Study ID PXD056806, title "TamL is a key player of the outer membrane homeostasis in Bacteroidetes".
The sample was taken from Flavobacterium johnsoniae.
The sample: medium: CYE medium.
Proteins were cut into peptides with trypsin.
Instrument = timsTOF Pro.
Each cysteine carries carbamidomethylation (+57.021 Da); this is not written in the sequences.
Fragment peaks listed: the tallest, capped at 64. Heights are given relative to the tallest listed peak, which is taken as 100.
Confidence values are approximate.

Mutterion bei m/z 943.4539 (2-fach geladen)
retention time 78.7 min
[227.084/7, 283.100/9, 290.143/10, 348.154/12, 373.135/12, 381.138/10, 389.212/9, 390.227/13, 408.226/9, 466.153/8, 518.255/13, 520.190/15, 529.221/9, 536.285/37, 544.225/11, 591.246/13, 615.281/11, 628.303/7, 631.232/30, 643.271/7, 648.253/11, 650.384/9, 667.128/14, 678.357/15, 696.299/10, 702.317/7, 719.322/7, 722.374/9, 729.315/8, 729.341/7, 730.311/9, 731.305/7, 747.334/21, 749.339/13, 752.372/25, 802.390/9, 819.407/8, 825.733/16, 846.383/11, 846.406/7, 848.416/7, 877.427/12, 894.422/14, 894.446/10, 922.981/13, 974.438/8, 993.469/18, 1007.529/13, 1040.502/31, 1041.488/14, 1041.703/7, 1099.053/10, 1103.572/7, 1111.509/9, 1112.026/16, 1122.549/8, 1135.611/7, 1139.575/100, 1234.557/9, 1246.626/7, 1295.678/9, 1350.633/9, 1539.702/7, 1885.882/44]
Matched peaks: 290.14 y2 +DR | 389.21 y3 +V | 536.29 y4 +F | 1040.50 y8 | 1139.58 y9 +V | 1295.68 y11 +GV | 348.15 b3 +AFE | 591.25 b5 +NE | 648.25 b6 +G | 747.33 b7 +V | 846.41 b8 +V | 993.47 b9 +F | 1350.63 b12 +DEI | 1122.55 y9-NH3 | 631.23 b6-NH3 | 729.32 b7-H2O | 730.31 b7-NH3 | 373.14 internal ENE
Ranking:
1. AFENEGVVFDEIFVDR (confidence 99%)
Mods: none; Mass error: +2.0 ppm; Explained intensity: 41%; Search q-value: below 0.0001; Taxon: Flavobacterium johnsoniae; Precursor neutral mass: 1884.893 Da; Residues whose order the peaks leave open: A1-E3, N4-E5, D10-I12, D15-R16